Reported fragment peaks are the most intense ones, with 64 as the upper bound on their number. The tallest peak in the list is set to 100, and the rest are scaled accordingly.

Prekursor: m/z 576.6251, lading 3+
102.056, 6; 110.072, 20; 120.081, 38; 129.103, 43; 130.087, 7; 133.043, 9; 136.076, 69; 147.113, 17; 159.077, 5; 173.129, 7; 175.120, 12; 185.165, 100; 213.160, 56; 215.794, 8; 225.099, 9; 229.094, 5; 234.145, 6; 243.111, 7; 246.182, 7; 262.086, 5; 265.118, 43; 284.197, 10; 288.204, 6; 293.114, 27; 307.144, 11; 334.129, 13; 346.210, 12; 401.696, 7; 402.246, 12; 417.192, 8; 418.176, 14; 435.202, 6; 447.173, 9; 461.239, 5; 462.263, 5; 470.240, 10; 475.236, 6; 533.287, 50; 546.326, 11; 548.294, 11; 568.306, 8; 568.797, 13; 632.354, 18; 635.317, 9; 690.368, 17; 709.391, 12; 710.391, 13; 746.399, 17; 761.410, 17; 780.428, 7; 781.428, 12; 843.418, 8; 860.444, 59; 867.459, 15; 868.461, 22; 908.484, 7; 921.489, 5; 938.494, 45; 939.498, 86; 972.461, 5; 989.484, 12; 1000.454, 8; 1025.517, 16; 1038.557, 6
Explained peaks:
102.06  imm E
120.08  imm F
129.10  y1-H2O
130.09  y1-NH3
147.11  y1
246.18  y2
401.70  b7-H2O^2+
462.26  y4
475.24  b8-H2O^2+
690.37  y6
761.41  y7
908.48  y8
Top candidate: FRKDDGTFALDSEVK
Confidence in the match: high, 90%
Lower-ranked matches: -
Mods: none
Formula: C76H118N20O26
Theoretical neutral mass: 1726.8526 Da
Precursor error: +0.5 ppm
Share of listed intensity explained: 15%
Backbone bonds with an ion: 6 of 14
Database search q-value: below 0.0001
Observed mass: 1726.853 Da
Looks chimeric with: YENNVMNIR/2 at m/z 576.78, with y1 175.12, y2 288.20, b2 293.11, y3 402.25, y4 533.29, y5 632.35, y6 746.40, y7 860.44, y8 989.48

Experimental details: Sampled organism(s): Mus musculus. The protein sample was treated with trypsin for digestion. Instrument: Q Exactive HF-X, HCD.